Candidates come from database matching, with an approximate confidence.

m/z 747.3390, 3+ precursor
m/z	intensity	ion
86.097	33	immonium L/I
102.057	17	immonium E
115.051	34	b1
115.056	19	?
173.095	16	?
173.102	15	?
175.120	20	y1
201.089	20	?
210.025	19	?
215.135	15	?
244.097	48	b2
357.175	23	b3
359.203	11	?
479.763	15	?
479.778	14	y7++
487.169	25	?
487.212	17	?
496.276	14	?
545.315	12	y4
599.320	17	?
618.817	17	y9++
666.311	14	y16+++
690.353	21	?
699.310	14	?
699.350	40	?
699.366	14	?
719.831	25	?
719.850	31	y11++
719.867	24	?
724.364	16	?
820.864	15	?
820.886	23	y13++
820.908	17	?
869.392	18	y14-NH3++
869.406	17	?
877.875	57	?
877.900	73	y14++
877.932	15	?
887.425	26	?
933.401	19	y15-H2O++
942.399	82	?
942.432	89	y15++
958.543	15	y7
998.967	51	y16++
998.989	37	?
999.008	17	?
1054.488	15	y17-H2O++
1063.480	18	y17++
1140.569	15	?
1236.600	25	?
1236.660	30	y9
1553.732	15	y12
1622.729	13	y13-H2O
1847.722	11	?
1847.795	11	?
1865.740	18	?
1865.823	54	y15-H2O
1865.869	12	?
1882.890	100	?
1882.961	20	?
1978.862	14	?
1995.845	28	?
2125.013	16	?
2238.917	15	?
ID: [Carbamyl]-AEIENSDSDYDREKLQER - 80%

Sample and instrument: Sample species: Streptomyces globisporus. Recorded for this sample: material: mycelium; setting: rhizosphere isolate of wild medicinal plants; medium: ISP-4 broth; time: 3 days growth; extract: intracellular proteins, tryptic digest. The peptides come from proteins digested with trypsin. Instrument used: TripleTOF 5600.